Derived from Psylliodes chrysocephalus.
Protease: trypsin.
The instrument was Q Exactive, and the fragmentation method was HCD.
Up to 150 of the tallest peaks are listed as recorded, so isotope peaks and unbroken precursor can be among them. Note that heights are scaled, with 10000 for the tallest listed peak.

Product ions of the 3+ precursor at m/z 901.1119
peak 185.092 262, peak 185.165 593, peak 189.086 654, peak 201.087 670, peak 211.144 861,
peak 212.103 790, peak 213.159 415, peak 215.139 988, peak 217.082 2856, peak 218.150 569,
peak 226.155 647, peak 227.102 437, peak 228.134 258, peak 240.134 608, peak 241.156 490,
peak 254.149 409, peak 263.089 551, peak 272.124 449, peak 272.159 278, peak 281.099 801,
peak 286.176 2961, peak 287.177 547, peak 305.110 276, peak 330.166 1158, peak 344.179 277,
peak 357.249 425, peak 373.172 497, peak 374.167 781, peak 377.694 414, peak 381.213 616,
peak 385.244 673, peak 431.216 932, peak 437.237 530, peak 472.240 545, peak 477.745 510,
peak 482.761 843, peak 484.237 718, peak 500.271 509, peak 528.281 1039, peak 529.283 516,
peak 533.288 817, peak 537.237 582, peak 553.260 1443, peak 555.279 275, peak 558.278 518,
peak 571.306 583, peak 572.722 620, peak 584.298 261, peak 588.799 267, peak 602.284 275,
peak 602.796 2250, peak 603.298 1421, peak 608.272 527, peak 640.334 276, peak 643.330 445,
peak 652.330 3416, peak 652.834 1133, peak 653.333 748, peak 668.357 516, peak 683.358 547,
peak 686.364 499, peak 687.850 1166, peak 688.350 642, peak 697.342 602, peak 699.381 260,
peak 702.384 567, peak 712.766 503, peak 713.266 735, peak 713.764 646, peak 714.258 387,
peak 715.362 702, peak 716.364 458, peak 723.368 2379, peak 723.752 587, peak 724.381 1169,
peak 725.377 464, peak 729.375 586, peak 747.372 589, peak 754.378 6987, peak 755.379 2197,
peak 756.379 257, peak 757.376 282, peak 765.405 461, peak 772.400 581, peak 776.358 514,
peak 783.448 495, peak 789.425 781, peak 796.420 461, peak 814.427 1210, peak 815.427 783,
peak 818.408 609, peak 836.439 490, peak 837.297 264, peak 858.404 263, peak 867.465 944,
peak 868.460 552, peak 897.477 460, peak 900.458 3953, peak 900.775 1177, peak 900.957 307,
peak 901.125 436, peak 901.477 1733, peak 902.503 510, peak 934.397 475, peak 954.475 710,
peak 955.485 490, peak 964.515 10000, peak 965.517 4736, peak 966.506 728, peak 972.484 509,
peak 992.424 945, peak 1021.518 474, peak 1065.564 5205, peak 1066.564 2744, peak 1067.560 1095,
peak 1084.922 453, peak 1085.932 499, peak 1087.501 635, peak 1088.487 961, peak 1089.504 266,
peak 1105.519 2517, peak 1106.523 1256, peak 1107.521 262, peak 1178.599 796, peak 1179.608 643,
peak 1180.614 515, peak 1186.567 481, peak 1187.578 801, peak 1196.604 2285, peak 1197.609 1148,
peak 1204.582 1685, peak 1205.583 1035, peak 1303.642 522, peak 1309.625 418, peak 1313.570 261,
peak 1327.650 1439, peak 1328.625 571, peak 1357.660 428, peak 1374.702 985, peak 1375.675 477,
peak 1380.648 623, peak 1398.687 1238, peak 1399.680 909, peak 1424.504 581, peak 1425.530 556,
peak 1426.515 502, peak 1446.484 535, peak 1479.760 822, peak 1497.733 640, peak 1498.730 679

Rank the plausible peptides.
SELTGNFENLVVAMMTPLPEFYAK, probability 0.99

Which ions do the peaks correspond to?
| m/z | ion |
|---|---|
| 185.17 | LV-CO internal |
| 189.09 | a2 |
| 211.14 | PL internal |
| 213.16 | LV internal |
| 215.14 | LT internal |
| 217.08 | b2 |
| 218.15 | y2 |
| 227.10 | PE internal |
| 228.13 | NL internal |
| 254.15 | LTG-H2O internal |
| 263.09 | MM internal |
| 272.16 | LTG internal |
| 330.17 | b3 |
| 344.18 | ELT internal |
| 377.69 | y6 2+ |
| 381.21 | y3 |
| 431.22 | b4 |
| 437.24 | PLPE internal |
| 482.76 | y8 2+ |
| 528.28 | y4 |
| 529.28 | y4 M+1 |
| 533.29 | y9 2+ |
| 537.24 | PEFY internal |
| 602.28 | b6 |
| 608.27 | PEFYA internal |
| 747.37 | PLPEFY internal |
| 754.38 | y6 |
| 755.38 | y6 M+1 |
| 756.38 | y6 M+2 |
| 867.47 | y7 |
| 964.52 | y8 |
| 965.52 | y8 M+1 |
| 992.42 | b9 |
| 1065.56 | y9 |
| 1066.56 | y9 M+1 |
| 1067.56 | y9 M+2 |
| 1087.50 | b10-H2O |
| 1088.49 | b10-NH3 |
| 1105.52 | b10 |
| 1106.52 | b10 M+1 |
| 1107.52 | b10 M+2 |
| 1178.60 | y10-H2O |
| 1179.61 | y10-H2O M+1 |
| 1180.61 | y10-H2O M+2 |
| 1186.57 | y21 2+ |
| 1187.58 | b11-NH3 |
| 1196.60 | y10 |
| 1197.61 | y10 M+1 |
| 1204.58 | b11 |
| 1205.58 | b11 M+1 |
| 1303.64 | b12 |
| 1309.63 | y11-H2O |
| 1327.65 | y11 |
| 1357.66 | b13-NH3 |
| 1374.70 | b13 |
| 1380.65 | y12-H2O |
| 1398.69 | y12 |
| 1399.68 | y12 M+1 |
| 1479.76 | y13-H2O |
| 1497.73 | y13 |
| 1498.73 | y13 M+1 |